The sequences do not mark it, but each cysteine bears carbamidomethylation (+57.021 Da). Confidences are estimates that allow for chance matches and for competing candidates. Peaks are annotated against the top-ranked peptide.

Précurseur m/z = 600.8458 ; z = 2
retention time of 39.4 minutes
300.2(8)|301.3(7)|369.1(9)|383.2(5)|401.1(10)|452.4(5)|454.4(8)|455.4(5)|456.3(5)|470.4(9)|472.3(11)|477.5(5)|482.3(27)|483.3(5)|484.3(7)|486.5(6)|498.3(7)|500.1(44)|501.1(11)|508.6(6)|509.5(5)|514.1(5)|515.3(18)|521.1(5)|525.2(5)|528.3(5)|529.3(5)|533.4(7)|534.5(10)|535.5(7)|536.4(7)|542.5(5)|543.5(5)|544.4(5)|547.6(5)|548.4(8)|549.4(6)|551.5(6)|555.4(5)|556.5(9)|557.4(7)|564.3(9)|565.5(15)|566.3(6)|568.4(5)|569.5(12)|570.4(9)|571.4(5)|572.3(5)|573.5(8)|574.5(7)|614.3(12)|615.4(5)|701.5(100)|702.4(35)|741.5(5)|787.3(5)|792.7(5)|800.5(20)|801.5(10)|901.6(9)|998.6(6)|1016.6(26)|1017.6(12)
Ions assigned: y7 = 701.5, b5 or y10-H2O^2 = 500.1, y7+i = 702.4, b5-H2O = 482.3, y10 = 1016.6, y8 = 800.5, y5 = 515.3, y10+i = 1017.6, y6 = 614.3, a5 = 472.3, y8+i = 801.5, b4 = 401.1, y9 = 901.6, b3 = 300.2, y5-NH3 = 498.3, y10-H2O = 998.6, b4-H2O = 383.2, y6+i = 615.4, b5-H2O+i = 483.3
Candidate: LADTVSVTLGPK, 99%
Modifications: none
Elemental formula: C53H93N13O18
Cleavages seen: 6 of 11
Order not fixed by the main ion series: L1-A2, T8-K12

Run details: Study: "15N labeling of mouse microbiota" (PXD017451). Recorded for this sample: organism: Mus musculus gut microbiota; material: stool; treatment: 15N-labelled diet; mixture: labelled sample plus unlabelled day 0 reference. Proteins were subjected to digestion with trypsin. Note that the data were acquired on LTQ Orbitrap Elite with CID fragmentation. The fragment scans are low resolution (about ±0.5 m/z).